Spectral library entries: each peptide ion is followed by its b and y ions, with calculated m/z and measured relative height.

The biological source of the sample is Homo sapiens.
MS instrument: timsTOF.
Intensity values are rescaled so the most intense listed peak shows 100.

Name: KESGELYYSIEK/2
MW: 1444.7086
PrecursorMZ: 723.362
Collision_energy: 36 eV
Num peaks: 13
258.145 100 b_2
476.271 43 y_4
531.241 56 b_5
639.335 57 y_5
644.325 68 b_6
802.398 48 y_6
807.388 58 b_7
915.482 18 y_7
970.452 15 b_8
1057.484 45 b_9
1170.568 39 b_10
1188.578 46 y_10
1317.621 34 y_11

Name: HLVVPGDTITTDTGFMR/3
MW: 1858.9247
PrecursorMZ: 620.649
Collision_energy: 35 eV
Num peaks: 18
251.150 32 b_2
306.152 8 y_5++
350.219 53 b_3
410.222 53 b_8++
449.287 68 b_4
510.249 54 y_4
517.287 45 b_10++
567.811 52 b_11++
603.361 34 b_6
611.297 94 y_5
718.388 31 b_7
726.324 50 y_6
819.436 51 b_8
827.372 82 y_7
928.419 100 y_8
932.520 22 b_9
1033.568 27 b_10
1041.503 4 y_9

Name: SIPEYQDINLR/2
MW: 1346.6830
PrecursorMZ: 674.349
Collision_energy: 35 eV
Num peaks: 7
402.246 51 y_3
515.330 6 y_4
630.357 49 y_5
758.416 43 y_6
921.479 100 y_7
1050.521 26 y_8
1147.574 45 y_9

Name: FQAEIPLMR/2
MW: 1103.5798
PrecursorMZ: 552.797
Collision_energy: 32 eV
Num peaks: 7
347.171 77 b_3
419.243 100 y_3
476.214 86 b_4
516.296 19 y_4
629.380 35 y_5
758.423 42 y_6
829.460 77 y_7